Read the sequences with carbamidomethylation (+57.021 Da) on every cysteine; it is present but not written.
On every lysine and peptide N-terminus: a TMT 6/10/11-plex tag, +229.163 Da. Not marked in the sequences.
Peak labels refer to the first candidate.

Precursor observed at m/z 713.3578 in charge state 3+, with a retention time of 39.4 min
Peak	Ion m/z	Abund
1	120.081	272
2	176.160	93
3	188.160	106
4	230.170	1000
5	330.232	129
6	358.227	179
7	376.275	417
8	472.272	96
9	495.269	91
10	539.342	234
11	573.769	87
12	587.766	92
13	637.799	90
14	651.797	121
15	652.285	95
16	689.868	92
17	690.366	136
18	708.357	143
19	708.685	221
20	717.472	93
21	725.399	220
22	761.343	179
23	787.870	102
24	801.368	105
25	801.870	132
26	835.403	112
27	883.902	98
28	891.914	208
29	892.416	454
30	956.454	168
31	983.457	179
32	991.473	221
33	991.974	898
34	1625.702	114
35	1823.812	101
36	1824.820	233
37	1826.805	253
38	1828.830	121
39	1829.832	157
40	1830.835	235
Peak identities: 376.275 -> y1+ +K; 539.342 -> y2+ +Y; 690.366 -> y3+ +E[Cation:Na]; 358.227 -> b1+ +Q; 472.272 -> b2+ +N; 761.343 -> b4+ +CE; 330.232 -> a1+; 120.081 -> immonium F; 230.170 -> whole tag
Proposed sequence: QNCELFEQLGEYK with a sodium ion in place of a proton (+21.982 Da) (unlocalised), probable, 90%

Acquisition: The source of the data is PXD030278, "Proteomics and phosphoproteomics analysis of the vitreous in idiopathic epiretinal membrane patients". The sample derives from Homo sapiens. Sample conditions: material: vitreous humor. Digestion was done with trypsin. The measurements used Orbitrap Exploris 480 as the mass spectrometer and HCD for fragmentation.